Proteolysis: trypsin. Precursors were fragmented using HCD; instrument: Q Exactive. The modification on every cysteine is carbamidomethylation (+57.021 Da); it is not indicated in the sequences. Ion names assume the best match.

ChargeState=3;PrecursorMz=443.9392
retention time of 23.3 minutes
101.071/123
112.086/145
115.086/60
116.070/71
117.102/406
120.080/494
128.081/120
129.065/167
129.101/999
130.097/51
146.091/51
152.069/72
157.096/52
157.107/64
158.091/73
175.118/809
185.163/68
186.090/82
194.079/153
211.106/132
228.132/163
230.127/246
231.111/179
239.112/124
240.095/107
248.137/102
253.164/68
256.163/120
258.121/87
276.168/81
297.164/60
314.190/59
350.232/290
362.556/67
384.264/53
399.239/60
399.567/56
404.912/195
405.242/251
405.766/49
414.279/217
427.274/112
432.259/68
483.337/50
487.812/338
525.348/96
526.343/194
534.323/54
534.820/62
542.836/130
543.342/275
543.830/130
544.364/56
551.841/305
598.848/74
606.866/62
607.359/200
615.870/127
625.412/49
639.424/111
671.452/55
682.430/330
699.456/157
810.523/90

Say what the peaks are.
- 101.071: imm(Q)
- 112.086: imm(R-NH3)
- 120.080: imm(F)
- 129.101: int(GV-CO)
- 157.096: int(GV)
- 157.107: y1-H2O
- 158.091: y1-NH3
- 175.118: y1
- 211.106: b2-NH3
- 228.132: b2
- 256.163: int(GVV)
- 276.168: int(FK)
- 314.190: y2-NH3
- 350.232: y6^2
- 405.766: y7-NH3^2
- 414.279: y7^2
- 427.274: y3-NH3
- 432.259: int(FKGV)
- 487.812: y8^2
- 526.343: y4-NH3
- 551.841: y9^2
- 607.359: y10-NH3^2
- 615.870: y10^2
- 625.412: y5-NH3
- 682.430: y6-NH3
- 699.456: y6
- 810.523: y7-NH3

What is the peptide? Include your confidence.
VQQFKGVVIRR, 0.99